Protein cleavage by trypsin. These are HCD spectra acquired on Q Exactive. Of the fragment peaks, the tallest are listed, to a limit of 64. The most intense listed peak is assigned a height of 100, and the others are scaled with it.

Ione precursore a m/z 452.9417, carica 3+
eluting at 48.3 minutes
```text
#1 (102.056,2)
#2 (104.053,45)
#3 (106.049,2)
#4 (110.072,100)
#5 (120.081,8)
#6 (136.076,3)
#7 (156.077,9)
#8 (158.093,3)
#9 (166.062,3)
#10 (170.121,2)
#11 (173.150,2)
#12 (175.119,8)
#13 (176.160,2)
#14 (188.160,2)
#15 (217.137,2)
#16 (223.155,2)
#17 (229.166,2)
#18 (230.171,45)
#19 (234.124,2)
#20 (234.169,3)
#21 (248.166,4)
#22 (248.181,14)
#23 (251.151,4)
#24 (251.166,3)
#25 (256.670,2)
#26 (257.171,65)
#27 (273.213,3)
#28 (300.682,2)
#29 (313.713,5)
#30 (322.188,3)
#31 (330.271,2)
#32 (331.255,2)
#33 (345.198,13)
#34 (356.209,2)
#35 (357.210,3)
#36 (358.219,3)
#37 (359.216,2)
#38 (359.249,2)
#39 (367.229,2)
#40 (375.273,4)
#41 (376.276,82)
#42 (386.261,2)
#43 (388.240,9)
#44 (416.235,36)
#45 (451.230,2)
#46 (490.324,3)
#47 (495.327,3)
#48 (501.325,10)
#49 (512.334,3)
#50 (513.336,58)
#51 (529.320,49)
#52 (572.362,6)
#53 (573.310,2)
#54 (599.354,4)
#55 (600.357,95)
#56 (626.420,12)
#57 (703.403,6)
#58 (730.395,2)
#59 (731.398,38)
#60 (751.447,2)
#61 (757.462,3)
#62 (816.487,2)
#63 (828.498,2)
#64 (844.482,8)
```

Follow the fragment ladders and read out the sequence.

Given a precursor m/z of 452.9417 and a charge of 3+, the neutral mass equals 1355.803 Da.

From the C-terminus, the y series, with water plus one proton (19.018) as its origin:
y1 376.276: +357.258 = K(+229.16)
y2 513.336: +137.060 = H
y3 626.420: +113.084 = L/I
y4 757.462: +131.042 = M
y5 828.498: +71.036 = A
Gap between the last y ion and the whole peptide (MH+): 528.31 = possibly L/I + W, after taking off the terminal +229.16

From a start of one proton (1.007), the b ions read from the N-terminal end:
b1 345.198: +344.191 = D with the terminal +229.16
b2 416.235: +71.037 = A
b3 529.320: +113.085 = L/I
b4 600.357: +71.037 = A
b5 731.398: +131.041 = M
b6 844.482: +113.084 = L/I
From the final b ion to the whole peptide (MH+ minus water): 494.32 = possibly H + K(+229.16)

The peptide in the match is [+229.1629]-DAIAMLHK[+229.1629], at 1355.800 Da by calculation. The steps do not tell L from I, so the letters chosen there are not shown by the ladders.

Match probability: 99%
Peak annotations: 104.053 [imm(M)]; 110.072 [imm(H)]; 223.155 [int. LH-CO]; 230.171 [whole tag]; 251.151 [int. LH]; 257.171 [y2²⁺]; 313.713 [y3²⁺]; 345.198 [b1]; 359.249 [y1-NH3]; 376.276 [y1]; 388.240 [a2]; 416.235 [b2]; 495.327 [y2-H2O]; 501.325 [a3]; 513.336 [y2]; 529.320 [b3]; 572.362 [a4]; 600.357 [b4]; 626.420 [y3]; 703.403 [a5]; 731.398 [b5]; 757.462 [y4]; 816.487 [a6]; 828.498 [y5]; 844.482 [b6]